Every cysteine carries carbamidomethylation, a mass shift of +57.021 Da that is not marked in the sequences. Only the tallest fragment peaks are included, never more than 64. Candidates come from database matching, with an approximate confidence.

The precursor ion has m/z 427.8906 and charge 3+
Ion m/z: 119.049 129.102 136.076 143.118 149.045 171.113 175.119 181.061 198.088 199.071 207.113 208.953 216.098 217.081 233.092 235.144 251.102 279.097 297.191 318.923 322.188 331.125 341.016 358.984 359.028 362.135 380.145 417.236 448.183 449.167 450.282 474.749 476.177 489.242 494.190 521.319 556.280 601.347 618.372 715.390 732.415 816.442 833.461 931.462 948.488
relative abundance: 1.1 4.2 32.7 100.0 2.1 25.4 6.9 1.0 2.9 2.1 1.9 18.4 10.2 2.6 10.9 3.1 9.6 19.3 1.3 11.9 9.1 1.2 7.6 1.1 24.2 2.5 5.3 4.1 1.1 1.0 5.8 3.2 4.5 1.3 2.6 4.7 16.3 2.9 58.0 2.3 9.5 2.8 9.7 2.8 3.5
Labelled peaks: 136.076 (imm. Y), 143.118 (a2), 171.113 (b2), 175.119 (y1), 198.088 (int TN-H2O), 199.071 (int DT-H2O), 216.098 (int TN), 217.081 (int DT), 251.102 (int YD-CO), 279.097 (int YD), 297.191 (int PAK), 322.188 (y2), 331.125 (int DTN), 362.135 (int YDT-H2O), 380.145 (int YDT), 417.236 (y7++), 450.282 (y3), 474.749 (y8++), 494.190 (int YDTN), 521.319 (y4), 556.280 (y9++), 601.347 (y5-NH3), 618.372 (y5), 715.390 (y6-NH3), 732.415 (y6), 816.442 (y7-NH3), 833.461 (y7), 931.462 (y8-NH3), 948.488 (y8)
Peptide: AVYDTNPAKFR (very strong)
Modifications: none | Elemental formula: C58H88N16O17 | Precursor error: -1.1 ppm | Source protein: Glycolipid transfer protein (GLTP, Q9NZD2) | Position in protein: 58-68

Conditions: Sampled organism(s): Homo sapiens. The proteins underwent trypsin digestion. Fragmentation technique: HCD.